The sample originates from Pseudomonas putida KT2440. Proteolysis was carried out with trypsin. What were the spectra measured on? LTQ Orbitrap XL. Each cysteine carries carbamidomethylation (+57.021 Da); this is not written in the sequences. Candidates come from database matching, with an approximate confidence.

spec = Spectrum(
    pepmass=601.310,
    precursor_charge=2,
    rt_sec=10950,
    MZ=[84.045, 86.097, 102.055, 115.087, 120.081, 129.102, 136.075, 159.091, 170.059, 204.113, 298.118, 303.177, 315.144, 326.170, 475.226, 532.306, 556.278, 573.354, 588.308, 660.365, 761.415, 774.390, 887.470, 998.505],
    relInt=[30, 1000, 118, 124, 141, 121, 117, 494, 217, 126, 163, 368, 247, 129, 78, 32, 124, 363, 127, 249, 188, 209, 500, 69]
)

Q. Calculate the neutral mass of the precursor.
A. 1200.605 Da, calculated as (m/z − 1.00728) × 2.

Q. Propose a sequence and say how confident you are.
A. WQLWLGDQR - confident

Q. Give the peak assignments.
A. {"84.045": "imm Q-NH3", "86.097": "imm L/I", "159.091": "imm W", "298.118": "b2-NH3+", "303.177": "y2+", "315.144": "b2+", "475.226": "y4+", "588.308": "y5+", "774.390": "y6+", "887.470": "y7+", "998.505": "y8-NH3+"}

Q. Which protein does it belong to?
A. DUF2066 domain-containing protein (PP_1666, Q88MA8), residues 211 to 219.